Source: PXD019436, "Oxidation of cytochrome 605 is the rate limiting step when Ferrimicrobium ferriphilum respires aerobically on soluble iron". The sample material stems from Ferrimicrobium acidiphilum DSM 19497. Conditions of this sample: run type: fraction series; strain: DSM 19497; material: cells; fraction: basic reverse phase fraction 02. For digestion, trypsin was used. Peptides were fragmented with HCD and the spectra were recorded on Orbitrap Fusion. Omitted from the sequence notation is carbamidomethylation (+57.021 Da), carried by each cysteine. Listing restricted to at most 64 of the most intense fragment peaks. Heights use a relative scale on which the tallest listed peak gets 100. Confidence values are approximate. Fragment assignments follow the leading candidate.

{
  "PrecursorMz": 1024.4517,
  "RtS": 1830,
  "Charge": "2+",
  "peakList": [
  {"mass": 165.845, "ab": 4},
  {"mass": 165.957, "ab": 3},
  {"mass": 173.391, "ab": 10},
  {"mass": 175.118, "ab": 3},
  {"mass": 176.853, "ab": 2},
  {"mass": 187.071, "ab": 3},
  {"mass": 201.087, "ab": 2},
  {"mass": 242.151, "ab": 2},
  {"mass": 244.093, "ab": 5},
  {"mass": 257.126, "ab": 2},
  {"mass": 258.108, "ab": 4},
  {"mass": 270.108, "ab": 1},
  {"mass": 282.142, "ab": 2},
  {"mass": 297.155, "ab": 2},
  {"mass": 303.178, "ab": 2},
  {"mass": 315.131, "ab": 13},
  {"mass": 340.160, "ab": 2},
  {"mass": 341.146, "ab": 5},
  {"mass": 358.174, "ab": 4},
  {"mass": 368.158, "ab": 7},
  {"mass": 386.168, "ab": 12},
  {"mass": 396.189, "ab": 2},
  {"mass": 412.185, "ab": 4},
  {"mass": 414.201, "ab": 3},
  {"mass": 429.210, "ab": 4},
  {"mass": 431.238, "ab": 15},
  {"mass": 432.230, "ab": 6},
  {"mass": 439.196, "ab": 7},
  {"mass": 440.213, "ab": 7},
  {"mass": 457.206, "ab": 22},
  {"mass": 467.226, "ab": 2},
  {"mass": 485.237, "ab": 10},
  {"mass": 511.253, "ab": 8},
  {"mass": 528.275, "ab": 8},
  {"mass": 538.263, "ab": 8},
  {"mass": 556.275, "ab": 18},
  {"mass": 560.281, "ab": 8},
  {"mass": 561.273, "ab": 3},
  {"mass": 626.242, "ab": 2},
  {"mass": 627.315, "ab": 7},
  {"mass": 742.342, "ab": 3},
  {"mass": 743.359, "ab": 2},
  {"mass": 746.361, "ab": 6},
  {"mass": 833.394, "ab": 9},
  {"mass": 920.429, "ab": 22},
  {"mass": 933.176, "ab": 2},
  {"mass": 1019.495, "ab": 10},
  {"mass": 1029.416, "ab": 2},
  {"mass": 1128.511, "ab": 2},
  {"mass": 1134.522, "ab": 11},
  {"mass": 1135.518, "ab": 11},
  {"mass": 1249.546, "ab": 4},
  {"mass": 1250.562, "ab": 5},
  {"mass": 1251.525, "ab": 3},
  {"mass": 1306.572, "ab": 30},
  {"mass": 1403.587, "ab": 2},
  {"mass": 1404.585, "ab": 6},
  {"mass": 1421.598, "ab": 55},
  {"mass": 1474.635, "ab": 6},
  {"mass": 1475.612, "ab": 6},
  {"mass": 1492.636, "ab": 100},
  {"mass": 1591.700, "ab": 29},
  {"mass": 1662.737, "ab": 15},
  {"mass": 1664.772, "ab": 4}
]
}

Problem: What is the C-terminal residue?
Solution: R, that is, arginine.

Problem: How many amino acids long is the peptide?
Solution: Number of residues: 21.

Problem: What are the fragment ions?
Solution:
y1 +R: 175.118
y2 +Q: 303.178
y4 +GA: 431.238
y5 +E: 560.281
y6 +W: 746.361
y7 +S: 833.394
y8 +S: 920.429
y9 +V: 1019.495
y10 +D: 1134.522
y11 +D: 1249.546
y12 +G: 1306.572
y13 +N(deam): 1421.598
y14 +A: 1492.636
y15 +V: 1591.700
y16 +A: 1662.737
b4: 257.126
b5 +E: 386.168
b6 +A: 457.206
b7 +V: 556.275
b8 +A: 627.315
b9 +N(deam): 742.342
b12 +GDD: 1029.416
y13-H2O: 1403.587
y13-NH3: 1404.585
y14-H2O: 1474.635
y14-NH3: 1475.612
b5-H2O: 368.158
b6-H2O: 439.196
b7-H2O: 538.263
a5: 358.174
a6: 429.210
internal GE: 187.071
internal EA: 201.087
internal AVA: 242.151
internal GGE: 244.093
internal GEA: 258.108
internal AGGE: 315.131
y10 iso1: 1135.518

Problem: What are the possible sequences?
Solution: AAGGEAVAN(deam)GDDVSSWEGAQR
Confidence in the match: confident, 99%
Runners-up: none close

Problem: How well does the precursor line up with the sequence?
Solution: Computed m/z 1024.4512, giving +0.5 ppm error.

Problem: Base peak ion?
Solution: m/z 1492.636 is labelled y14, which refers to the last 14 residues (ANGDDVSSWEGAQR), charge 1+.

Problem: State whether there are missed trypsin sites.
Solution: None.

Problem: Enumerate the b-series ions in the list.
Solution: b4, b5, b6, b7, b8, b9 and b12.